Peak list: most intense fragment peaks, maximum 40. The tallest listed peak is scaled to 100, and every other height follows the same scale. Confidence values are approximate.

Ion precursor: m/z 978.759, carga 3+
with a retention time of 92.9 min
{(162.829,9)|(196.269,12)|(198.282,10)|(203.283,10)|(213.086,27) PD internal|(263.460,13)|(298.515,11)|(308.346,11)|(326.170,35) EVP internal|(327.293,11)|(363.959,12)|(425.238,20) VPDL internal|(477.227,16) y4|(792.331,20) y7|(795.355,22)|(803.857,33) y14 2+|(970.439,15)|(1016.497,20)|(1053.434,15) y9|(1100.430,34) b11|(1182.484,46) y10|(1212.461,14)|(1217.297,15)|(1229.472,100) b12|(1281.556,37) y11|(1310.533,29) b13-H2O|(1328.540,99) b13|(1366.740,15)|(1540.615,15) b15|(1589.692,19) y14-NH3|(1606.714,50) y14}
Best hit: APLATGEDDDDEVPDLVENFDEASKNE (0.90)
Modifications: none
Elemental formula: C122H184N30O54
Calculated monoisotopic mass: 2933.2574 Da
Backbone bonds with an ion: 9 of 26
Protein match: Transcription factor BTF3 (BTF3, P20290)
Protein positions: 178-204
Species: Homo sapiens
Peptide ends: one end was not made by the enzyme

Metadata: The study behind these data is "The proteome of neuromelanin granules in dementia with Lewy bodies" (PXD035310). The sample was sourced from Homo sapiens. Laser microdissected neuromelanin granules or surrounding substantia nigra tissue; formic acid, sonication, DTT/iodoacetamide, trypsin digestion; nano LC C18 105 min gradient on Orbitrap Fusion Lumos, DDA with HCD or PRM; label-free quantification. For digestion, trypsin was used. Mass spectrometer Orbitrap Fusion Lumos, fragmentation HCD.